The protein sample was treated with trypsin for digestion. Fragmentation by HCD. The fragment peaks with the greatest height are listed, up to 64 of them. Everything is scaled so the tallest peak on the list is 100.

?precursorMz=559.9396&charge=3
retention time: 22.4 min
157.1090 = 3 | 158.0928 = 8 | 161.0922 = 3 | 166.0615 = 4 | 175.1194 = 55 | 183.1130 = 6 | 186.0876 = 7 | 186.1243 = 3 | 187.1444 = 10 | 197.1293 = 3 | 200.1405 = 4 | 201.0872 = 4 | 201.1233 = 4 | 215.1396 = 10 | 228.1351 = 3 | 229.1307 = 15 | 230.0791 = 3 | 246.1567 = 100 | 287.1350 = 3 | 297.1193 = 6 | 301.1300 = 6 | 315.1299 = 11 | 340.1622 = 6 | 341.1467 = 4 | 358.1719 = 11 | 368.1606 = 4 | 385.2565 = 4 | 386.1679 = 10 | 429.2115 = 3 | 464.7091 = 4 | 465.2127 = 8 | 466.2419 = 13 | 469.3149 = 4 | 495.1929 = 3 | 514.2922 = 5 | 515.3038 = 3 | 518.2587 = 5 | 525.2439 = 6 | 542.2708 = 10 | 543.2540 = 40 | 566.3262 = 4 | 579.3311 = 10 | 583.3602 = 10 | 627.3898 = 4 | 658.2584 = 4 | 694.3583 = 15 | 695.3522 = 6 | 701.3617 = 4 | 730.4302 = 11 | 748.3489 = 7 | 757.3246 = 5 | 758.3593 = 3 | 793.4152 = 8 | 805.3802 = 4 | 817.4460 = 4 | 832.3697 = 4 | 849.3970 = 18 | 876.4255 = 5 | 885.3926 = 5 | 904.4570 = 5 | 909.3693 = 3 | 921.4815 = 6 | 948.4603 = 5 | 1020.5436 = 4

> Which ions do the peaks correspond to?
175.1194,y1 +R
466.2419,y3 +YQ
579.3311,y4 +I
694.3583,y5 +D
793.4152,y6 +V
921.4815,y7 +Q
1020.5436,y8 +V
658.2584,b6
757.3246,b7 +V
885.3926,b8 +Q
157.1090,y1-18
158.0928,y1-17
904.4570,y7-17

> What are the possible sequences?
YNDGHAVQVDIYQR
How sure: near certain
Looks chimeric with: KGVAINFVTNDDKEK (3+), giving b2 186.1243, b5 469.3149, b6 583.3602, b7 730.4302, y6 748.3489, y7 849.3970, y8 948.4603